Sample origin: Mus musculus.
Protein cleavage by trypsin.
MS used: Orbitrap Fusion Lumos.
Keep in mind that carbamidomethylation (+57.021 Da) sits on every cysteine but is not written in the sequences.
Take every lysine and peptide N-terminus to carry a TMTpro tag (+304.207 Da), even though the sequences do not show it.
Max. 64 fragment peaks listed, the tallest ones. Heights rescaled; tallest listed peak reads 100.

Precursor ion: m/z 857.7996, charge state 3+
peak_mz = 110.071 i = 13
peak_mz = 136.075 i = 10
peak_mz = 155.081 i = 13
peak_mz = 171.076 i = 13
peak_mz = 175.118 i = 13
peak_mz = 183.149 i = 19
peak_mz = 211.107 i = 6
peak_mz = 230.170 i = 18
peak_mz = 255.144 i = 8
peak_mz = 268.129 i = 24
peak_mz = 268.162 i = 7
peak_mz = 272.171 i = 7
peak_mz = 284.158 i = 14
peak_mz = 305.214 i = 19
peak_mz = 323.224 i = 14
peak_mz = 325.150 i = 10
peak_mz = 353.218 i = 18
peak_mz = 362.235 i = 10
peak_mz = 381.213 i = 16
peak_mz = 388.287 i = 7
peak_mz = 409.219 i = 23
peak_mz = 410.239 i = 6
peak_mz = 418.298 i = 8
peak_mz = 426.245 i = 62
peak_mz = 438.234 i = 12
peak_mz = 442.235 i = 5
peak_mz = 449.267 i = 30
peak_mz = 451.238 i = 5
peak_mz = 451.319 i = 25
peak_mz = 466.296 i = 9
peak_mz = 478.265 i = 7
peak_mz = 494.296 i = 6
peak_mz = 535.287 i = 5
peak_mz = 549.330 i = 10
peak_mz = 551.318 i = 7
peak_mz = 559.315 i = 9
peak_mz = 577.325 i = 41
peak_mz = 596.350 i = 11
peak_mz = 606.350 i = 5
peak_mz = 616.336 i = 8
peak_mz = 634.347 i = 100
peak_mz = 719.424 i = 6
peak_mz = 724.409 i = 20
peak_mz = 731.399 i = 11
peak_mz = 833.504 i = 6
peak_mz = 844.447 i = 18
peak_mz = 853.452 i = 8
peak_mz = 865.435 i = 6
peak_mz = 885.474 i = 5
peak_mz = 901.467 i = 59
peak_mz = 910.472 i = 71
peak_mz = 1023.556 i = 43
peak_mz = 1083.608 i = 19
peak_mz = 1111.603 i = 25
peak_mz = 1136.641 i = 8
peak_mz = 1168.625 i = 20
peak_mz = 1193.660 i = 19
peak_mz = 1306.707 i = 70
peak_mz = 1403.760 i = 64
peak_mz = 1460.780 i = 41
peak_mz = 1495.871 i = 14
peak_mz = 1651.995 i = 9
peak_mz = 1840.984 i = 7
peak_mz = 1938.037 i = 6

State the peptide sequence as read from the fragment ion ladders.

The precursor's neutral mass is 2570.377 Da, given m/z 857.7996 and charge 3+.

From the C-terminus, the y series, with water plus one proton (19.018) as its origin:
y1 175.118: +156.100 = R
y2 272.171: +97.053 = P
y4 426.245: +154.074 = possibly G + P
y6 596.350: +170.105 = possibly A + V, or G + L/I
y7 724.409: +128.059 = Q
y8 853.452: +129.043 = E
y9 910.472: +57.020 = G
y10 1023.556: +113.084 = L/I
y11 1136.641: +113.085 = L/I
y12 1193.660: +57.019 = G
y13 1306.707: +113.047 = P(+15.99)
y14 1403.760: +97.053 = P
y15 1460.780: +57.020 = G
y 1840.984: +380.204 = residues left unassigned
y 1938.037: +97.053 = P
Beyond the last y ion, up to the whole peptide (MH+): 633.35 = residues left unassigned

b-ion series, N-terminus onward, starting at 1.007 (a proton):
b1 362.235: +361.228 = G with the terminal +304.21
b2 449.267: +87.032 = S
b3 577.325: +128.058 = Q
b4 634.347: +57.022 = G
b5 731.399: +97.052 = P
b6 844.447: +113.048 = P(+15.99)
b7 901.467: +57.020 = G
b9 1111.603: +210.136 = possibly L/I + P
b10 1168.625: +57.022 = G

Sequence with mass gaps: GSQGPP[Oxidation]G(210.136 Da)GPP[Oxidation]GLLGEQ(170.105 Da)(154.074 Da)PR. Read L as L or I.

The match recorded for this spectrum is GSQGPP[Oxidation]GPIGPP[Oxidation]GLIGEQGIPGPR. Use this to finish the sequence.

210.136 Da is PI, whose residues add up to 210.137.
170.105 Da is GI, whose residues add up to 170.106.
154.074 Da is PG, whose residues add up to 154.074.
Its calculated mass is 2570.378 Da, and the precursor gives 2570.377.

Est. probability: 0.90
Explained peaks: {"internal GP": 155.081, "internal P[Oxidation]G": 171.076, "y1+": 175.118, "internal PP[Oxidation]": 211.107, "y2-NH3+": 255.144, "internal GPP[Oxidation]": 268.129, "y2+": 272.171, "internal P[Oxidation]GL": 284.158, "whole tag": 305.214, "internal GPP[Oxidation]G": 325.150, "b1+": 362.235, "internal P[Oxidation]GPI": 381.213, "y4-NH3+": 409.219, "y4+": 426.245, "internal P[Oxidation]GPIG": 438.234, "b2+": 449.267, "internal PP[Oxidation]GPI": 478.265, "internal PP[Oxidation]GLI": 494.296, "internal PP[Oxidation]GPIG": 535.287, "a3+": 549.330, "internal PP[Oxidation]GLIG": 551.318, "b3-H2O+": 559.315, "b3+": 577.325, "y6+": 596.350, "a4+": 606.350, "b4-H2O+": 616.336, "b4+": 634.347, "y7+": 724.409, "b5+": 731.399, "b6+": 844.447, "y8+": 853.452, "b7+": 901.467, "y9+": 910.472, "y10+": 1023.556, "a9+": 1083.608, "b9+": 1111.603, "y11+": 1136.641, "b10+": 1168.625, "y12+": 1193.660, "y13+": 1306.707, "y14+": 1403.760, "y15+": 1460.780, "y19+": 1840.984, "y20+": 1938.037}